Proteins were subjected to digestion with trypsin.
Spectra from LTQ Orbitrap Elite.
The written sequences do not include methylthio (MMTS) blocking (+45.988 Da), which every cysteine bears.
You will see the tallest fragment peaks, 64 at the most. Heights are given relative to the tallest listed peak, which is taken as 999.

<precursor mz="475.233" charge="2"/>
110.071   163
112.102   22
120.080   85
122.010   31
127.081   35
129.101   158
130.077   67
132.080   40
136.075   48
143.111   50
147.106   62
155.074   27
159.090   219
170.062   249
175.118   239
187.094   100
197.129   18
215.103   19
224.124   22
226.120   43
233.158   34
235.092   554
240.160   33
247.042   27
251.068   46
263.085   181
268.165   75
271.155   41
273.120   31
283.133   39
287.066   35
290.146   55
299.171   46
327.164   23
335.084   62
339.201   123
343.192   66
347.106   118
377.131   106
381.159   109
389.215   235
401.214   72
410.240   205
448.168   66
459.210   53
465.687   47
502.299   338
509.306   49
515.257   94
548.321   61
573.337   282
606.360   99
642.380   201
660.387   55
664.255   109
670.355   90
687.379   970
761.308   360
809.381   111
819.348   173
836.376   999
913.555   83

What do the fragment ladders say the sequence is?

The precursor ion at m/z 475.233 carries charge 2+, so its neutral mass is 948.451 Da.

The y series goes from the C-terminus, and its starting value is water plus a proton (19.018):
y1 175.118: +156.100 = R
y2 290.146: +115.028 = D
y3 389.215: +99.069 = V
y4 502.299: +113.084 = L/I
y5 573.337: +71.038 = A
y6 687.379: +114.042 = N
y7 836.376: +148.997 = C(+45.99)
Step from the last y ion to MH+: 113.08 = L/I

For the b series, read from the N-terminus and start from a proton (1.007):
b2 263.085: +262.078 = tentatively C(+45.99) + L/I, or D + F, or D + M(+15.99), or M + M, order unknown
b3 377.131: +114.046 = N
b4 448.168: +71.037 = A

The matching peptide is ICNALVDR; 948.452 Da is its calculated mass. The ladders do not distinguish L from I.

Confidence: 99%
Marked peaks:
175.118: y1
215.103: int(VD)
235.092: a2
263.085: b2
273.120: y2-NH3
290.146: y2
299.171: int(NAL)
335.084: int(CNA)
377.131: b3
389.215: y3
448.168: b4
502.299: y4
573.337: y5
670.355: y6-NH3
687.379: y6
819.348: y7-NH3
836.376: y7